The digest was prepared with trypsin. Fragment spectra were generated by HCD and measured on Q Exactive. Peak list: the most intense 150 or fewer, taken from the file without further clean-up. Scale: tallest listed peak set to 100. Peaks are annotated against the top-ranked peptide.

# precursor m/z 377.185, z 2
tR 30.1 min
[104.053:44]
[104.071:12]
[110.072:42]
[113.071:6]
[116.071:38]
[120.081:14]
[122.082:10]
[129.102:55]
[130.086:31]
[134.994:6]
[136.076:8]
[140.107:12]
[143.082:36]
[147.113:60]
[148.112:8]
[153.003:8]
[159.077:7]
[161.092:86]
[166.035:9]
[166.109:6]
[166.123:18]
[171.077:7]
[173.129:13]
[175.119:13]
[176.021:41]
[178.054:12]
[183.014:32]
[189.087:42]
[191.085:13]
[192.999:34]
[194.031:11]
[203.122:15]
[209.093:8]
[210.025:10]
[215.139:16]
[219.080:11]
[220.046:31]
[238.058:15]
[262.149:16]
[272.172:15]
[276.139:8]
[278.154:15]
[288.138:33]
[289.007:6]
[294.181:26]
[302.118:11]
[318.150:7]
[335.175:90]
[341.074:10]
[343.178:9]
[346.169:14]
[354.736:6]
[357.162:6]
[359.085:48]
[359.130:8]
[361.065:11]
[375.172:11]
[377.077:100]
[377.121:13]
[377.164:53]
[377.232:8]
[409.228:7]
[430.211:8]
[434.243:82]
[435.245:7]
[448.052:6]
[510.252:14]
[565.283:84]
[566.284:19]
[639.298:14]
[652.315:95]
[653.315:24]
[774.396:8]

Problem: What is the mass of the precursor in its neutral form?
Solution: Take the m/z, subtract 1.00728, multiply what remains by 2, and you get 752.355 Da.

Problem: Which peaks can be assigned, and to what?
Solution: 147.11 = y1+, 278.15 = y2+, 335.18 = y3+, 434.24 = y4+, 565.28 = y5+, 652.32 = y6+, 189.09 = b2+, 129.10 = y1-H2O+, 130.09 = y1-NH3+, 318.15 = y3-NH3+, 171.08 = b2-H2O+, 302.12 = b3-H2O+, 161.09 = a2+, 191.09 = SM-CO internal, 219.08 = SM internal, 288.14 = MVG internal, 375.17 = SMVG internal, 104.05 = M immonium, 435.25 = y4+ isotope, 566.28 = y5+ isotope, 653.32 = y6+ isotope

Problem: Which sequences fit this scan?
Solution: TSMVGMK (almost certain, 99%)

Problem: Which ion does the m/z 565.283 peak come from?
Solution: Identity of m/z 565.283: y5+ - the last 5 residues (MVGMK), charge 1+.

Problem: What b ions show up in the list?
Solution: b2.

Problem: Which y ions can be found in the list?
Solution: y1, y2, y3, y4, y5 and y6.

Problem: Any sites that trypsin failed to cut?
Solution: The peptide contains none.